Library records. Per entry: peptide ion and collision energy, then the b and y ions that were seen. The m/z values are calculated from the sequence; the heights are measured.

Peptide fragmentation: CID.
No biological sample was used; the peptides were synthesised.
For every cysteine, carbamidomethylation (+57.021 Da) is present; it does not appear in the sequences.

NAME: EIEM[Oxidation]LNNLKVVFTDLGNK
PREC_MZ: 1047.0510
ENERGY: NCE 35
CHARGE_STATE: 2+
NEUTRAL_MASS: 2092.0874
m/z;INTENSITY [%];Ion
318.18;9;y3
372.18;3;b3
431.26;82;y4
496.77;1;y9++
519.21;10;b4
546.29;28;y5
551.28;2;b9++
600.82;3;b10++
617.36;1;y11++
632.30;6;b5
647.34;31;y6
650.35;9;b11++
674.39;3;y12++
723.89;2;b12++
731.41;7;y13++
746.34;5;b6
774.41;2;b13++
787.95;3;y14++
794.40;100;y7
831.92;4;b14++
860.38;12;b7
861.47;49;y15++
888.47;5;b15++
893.47;94;y8
916.98;17;b16++
925.99;16;y16++
973.47;26;b8
982.53;22;y17++
992.54;68;y9
1101.56;7;b9
1120.64;57;y10
1200.63;32;b10
1233.72;24;y11
1299.70;34;b11
1347.76;20;y12
1446.77;15;b12
1461.81;23;y13
1547.81;6;b13
1574.89;9;y14
1662.84;40;b14
1721.93;1;y15
1775.92;4;b15
1832.95;4;b16
1850.97;1;y16
1946.99;3;b17

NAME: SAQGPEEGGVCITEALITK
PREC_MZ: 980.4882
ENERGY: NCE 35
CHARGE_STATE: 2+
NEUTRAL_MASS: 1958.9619
m/z;INTENSITY [%];Ion
287.14;1;b3
344.16;2;b4
361.24;12;y3
441.21;1;b5
474.33;8;y4
545.37;12;y5
570.25;4;b6
574.32;1;y10++
631.34;1;y12++
674.41;10;y6
695.87;3;y13++
699.29;16;b7
756.32;6;b8
760.39;2;y14++
775.46;30;y7
808.91;65;y15++
813.34;4;b9
837.42;100;y16++
888.54;12;y8
901.45;96;y17++
912.41;23;b10
936.97;6;y18++
1048.57;79;y9
1072.44;6;b11
1147.64;14;y10
1185.52;10;b12
1204.66;31;y11
1261.68;98;y12
1286.57;4;b13
1390.72;25;y13
1415.61;5;b14
1486.65;7;b15
1519.77;3;y14
1599.73;10;b16
1616.82;13;y15
1673.84;16;y16
1712.82;10;b17
1813.86;2;b18

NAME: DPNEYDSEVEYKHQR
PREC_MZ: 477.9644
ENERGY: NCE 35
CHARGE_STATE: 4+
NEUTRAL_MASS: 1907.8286
m/z;INTENSITY [%];Ion
147.42;1;y3+++
152.09;1;y2++
175.12;2;y1
190.12;1;y4+++
213.09;6;b2
220.62;3;y3++
244.47;5;y5+++
284.67;4;y4++
287.48;4;y6+++
303.18;4;y2
320.51;47;y7+++
327.13;2;b3
363.52;4;y8+++
366.20;44;y5++
392.53;59;y9+++
430.72;100;y6++
430.87;100;y10+++
440.24;40;y3
456.17;33;b4
480.26;10;y7++
485.23;11;y11+++
528.24;1;y12+++
536.23;7;b13+++
544.78;25;y8++
566.26;34;y13+++
568.33;6;y4
578.91;2;b14+++
588.29;87;y9++
598.61;2;y14+++
619.24;21;b5
645.81;41;y10++
727.34;14;y11++
731.39;9;y5
734.26;31;b6
735.31;15;b12++
791.86;1;y12++
821.29;10;b7
860.44;1;y6
897.41;1;y14++
950.34;17;b8
1049.41;1;b9
1178.45;1;b10

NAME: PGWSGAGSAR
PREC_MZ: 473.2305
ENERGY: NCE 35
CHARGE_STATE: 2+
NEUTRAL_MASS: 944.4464
m/z;INTENSITY [%];Ion
155.08;9;b2
175.12;3;y1
231.13;1;y5++
246.16;4;y2
259.64;1;y6++
303.15;1;y7++
333.19;5;y3
341.16;36;b3
390.21;31;y4
396.19;14;y8++
428.19;32;b4
461.25;19;y5
485.21;3;b5
518.27;84;y6
556.25;11;b6
605.30;100;y7
613.27;1;b7
700.30;1;b8
771.34;2;b9
791.38;51;y8
848.40;41;y9

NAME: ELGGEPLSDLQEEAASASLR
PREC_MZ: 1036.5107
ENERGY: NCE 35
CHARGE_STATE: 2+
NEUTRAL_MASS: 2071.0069
m/z;INTENSITY [%];Ion
357.18;2;b4
375.24;13;y3
446.27;9;y4
486.22;8;b5
531.26;1;y10++
533.30;28;y5
583.27;2;b6
604.34;28;y6
645.32;1;y12++
675.38;26;y7
696.36;10;b7
745.38;1;y14++
783.39;8;b8
793.90;100;y15++
804.42;25;y8
858.43;4;y16++
886.94;5;y17++
898.42;6;b9
915.45;28;y18++
933.46;31;y9
971.99;6;y19++
1011.50;10;b10
1061.52;27;y10
1139.56;9;b11
1174.61;23;y11
1268.60;8;b12
1289.63;32;y12
1376.67;50;y13
1397.64;9;b13
1468.68;11;b14
1489.75;4;y14
1539.72;12;b15
1586.80;93;y15
1626.75;4;b16
1697.79;8;b17
1715.84;1;y16
1784.82;1;b18
1829.89;1;y18
1897.90;2;b19
1942.97;1;y19

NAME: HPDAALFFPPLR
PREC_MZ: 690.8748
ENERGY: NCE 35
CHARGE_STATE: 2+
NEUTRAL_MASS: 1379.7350
m/z;INTENSITY [%];Ion
235.12;49;b2
288.20;5;y2
303.16;1;b6++
350.15;3;b3
385.26;3;y3
421.18;4;b4
445.27;1;y7++
450.22;1;b8++
480.79;1;y8++
482.31;58;y4
492.22;4;b5
516.31;1;y9++
573.82;1;y10++
605.30;13;b6
622.35;86;y11++
629.38;29;y5
752.37;11;b7
776.45;37;y6
889.53;17;y7
899.44;25;b8
960.57;12;y8
996.49;2;b9
1031.60;46;y9
1093.55;1;b10
1146.63;100;y10
1206.63;2;b11
1243.68;26;y11

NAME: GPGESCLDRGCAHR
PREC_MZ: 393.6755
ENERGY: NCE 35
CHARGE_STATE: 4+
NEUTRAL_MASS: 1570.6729
m/z;INTENSITY [%];Ion
128.41;1;y3+++
155.08;14;b2
175.12;2;y1
192.11;1;y3++
200.76;1;y5+++
212.10;2;b3
252.79;3;y6+++
272.13;1;y4++
291.14;1;y7+++
300.64;1;y5++
312.18;3;y2
328.83;4;y8+++
341.15;8;b4
378.69;7;y6++
382.17;11;y9+++
383.21;4;y3
411.19;30;y10+++
428.18;2;b5
436.20;33;y7++
454.20;3;y11+++
473.21;100;y12+++
492.74;43;y8++
505.56;5;y13+++
543.25;1;y4
572.76;13;y9++
588.21;4;b6
600.27;1;y5
616.27;55;y10++
630.76;1;b12++
680.80;1;y11++
699.29;1;b13++
701.29;1;b7
709.31;1;y12++
756.37;1;y6
757.83;1;y13++
816.32;1;b8

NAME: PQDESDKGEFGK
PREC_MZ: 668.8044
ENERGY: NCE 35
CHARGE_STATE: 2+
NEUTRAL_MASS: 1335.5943
m/z;INTENSITY [%];Ion
204.13;7;y2
226.12;26;b2
333.18;3;y6++
341.15;27;b3
351.20;46;y3
390.70;1;y7++
429.19;1;b8++
434.21;3;y8++
470.19;21;b4
480.25;5;y4
493.71;2;b9++
498.74;4;y9++
537.27;66;y5
556.25;8;y10++
557.22;9;b5
567.24;3;b10++
595.75;6;b11++
620.28;32;y11++
665.36;1;y6
672.25;5;b6
780.39;11;y7
800.34;17;b7
857.36;4;b8
867.42;37;y8
986.41;49;b9
996.46;35;y9
1111.49;100;y10
1133.47;21;b10
1190.50;10;b11
1239.55;4;y11